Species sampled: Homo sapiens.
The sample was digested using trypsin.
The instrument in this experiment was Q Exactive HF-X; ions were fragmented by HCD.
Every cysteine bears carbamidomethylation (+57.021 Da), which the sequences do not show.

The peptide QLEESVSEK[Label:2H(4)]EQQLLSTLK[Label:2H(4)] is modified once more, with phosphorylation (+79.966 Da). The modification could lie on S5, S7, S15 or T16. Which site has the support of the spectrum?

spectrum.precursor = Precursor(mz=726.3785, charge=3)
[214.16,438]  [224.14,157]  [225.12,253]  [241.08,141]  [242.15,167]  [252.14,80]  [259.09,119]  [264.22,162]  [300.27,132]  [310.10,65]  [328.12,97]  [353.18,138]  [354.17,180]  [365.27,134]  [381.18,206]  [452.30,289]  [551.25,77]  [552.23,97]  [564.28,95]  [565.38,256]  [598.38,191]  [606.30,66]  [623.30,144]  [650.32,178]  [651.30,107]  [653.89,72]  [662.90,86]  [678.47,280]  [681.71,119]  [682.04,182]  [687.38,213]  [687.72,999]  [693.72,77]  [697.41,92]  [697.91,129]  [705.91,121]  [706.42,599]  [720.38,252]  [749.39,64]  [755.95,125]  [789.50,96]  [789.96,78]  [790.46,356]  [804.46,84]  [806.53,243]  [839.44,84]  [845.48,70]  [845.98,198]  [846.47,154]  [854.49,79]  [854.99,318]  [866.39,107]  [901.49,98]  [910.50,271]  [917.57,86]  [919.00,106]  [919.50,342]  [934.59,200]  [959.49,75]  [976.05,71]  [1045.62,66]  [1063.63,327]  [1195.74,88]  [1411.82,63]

The signal assigned to y12++ at 706.42, y13++ at 755.95 and y12 at 1411.82 is compatible with S5 and not with S7. Putting the modification on S5 matches y4 at 452.30, y12++ at 706.42 and y9 at 1063.63; putting it on S15 does not. Take y4 at 452.30, y12++ at 706.42 and y9 at 1063.63: this evidence fits S5 and not T16. The modification is assigned to S5: QLEES[Phospho]VSEK[Label:2H(4)]EQQLLSTLK[Label:2H(4)].

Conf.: high, 99%
Peak labels: a2 = 214.16; b2-H2O = 224.14; b2-NH3 = 225.12; internal EE-H2O = 241.08; b2 = 242.15; internal EE = 259.09; y2 = 264.22; b3-H2O = 353.18; b3-NH3 = 354.17; y3 = 365.27; y4 = 452.30; y5 = 565.38; y10++ = 598.38; y11-H2O++ = 653.89; y11++ = 662.90; y6 = 678.47; parent-H3PO4+++ = 693.72; y12-H2O++ = 697.41; y12-NH3++ = 697.91; y12++ = 706.42; parent-H2O+++ = 720.38; y13++ = 755.95; y7-NH3 = 789.50; y14-H3PO4++ = 790.46; y7 = 806.53; y14++ = 839.44; y15-H3PO4++ = 854.99; y8-NH3 = 917.57; y16-H3PO4++ = 919.50; y8 = 934.59; y16-H2O++ = 959.49; y17-H3PO4++ = 976.05; y9-H2O = 1045.62; y9 = 1063.63; y10 = 1195.74; y12 = 1411.82